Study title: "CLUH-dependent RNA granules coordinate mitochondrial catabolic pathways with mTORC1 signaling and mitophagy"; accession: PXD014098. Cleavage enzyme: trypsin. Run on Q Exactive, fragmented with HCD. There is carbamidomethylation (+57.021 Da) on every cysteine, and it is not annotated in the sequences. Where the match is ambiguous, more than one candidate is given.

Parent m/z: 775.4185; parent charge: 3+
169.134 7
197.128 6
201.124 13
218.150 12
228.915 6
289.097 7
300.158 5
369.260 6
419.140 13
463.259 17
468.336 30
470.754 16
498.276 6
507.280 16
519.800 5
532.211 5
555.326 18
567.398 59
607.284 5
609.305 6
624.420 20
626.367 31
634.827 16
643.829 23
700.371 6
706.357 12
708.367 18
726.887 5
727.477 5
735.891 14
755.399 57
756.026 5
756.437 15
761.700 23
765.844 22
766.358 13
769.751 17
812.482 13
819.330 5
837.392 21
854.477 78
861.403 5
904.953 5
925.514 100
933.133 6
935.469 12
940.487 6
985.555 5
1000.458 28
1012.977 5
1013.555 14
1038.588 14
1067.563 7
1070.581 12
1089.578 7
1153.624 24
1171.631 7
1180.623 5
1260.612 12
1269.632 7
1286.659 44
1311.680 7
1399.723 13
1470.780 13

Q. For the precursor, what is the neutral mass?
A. 2323.234 Da, which is the difference m/z − 1.00728 multiplied by 3.

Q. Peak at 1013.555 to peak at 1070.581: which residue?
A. The residue matching the gap of 57.026 is glycine (G), residue mass 57.021.

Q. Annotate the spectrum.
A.
* 218.150 = y2
* 555.326 = y5
* 626.367 = y6
* 755.399 = y7
* 854.477 = y8
* 925.514 = y9
* 463.259 = y9^2+
* 1038.588 = y10
* 519.800 = y10^2+
* 1153.624 = y11
* 1311.680 = y13
* 369.260 = b3
* 468.336 = b4
* 567.398 = b5
* 624.420 = b6
* 812.482 = b8
* 1013.555 = b10
* 507.280 = b10^2+
* 1070.581 = b11
* 1171.631 = b12
* 1286.659 = b13
* 643.829 = b13^2+
* 1399.723 = b14
* 700.371 = b14^2+
* 1470.780 = b15
* 735.891 = b15^2+
* 1089.578 = b22^2+
* 201.124 = y2-NH3
* 498.276 = b10-H2O^2+
* 1269.632 = b13-NH3
* 634.827 = b13-H2O^2+
* 726.887 = b15-H2O^2+
* 985.555 = a10
* 769.751 = p-NH3^3+
* 300.158 = DIA internal

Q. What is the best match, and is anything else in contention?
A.
#1 RVLVVGMGNSGTDIAVEASHLAK, probability 99%
Further peaks fit a co-eluting peptide: QCFLYMVCQTAK, 2+, precursor 774.85. Ions: b2 289.097, y5 607.284, y6 706.357, y7 837.392, y8 1000.458, y10 1260.612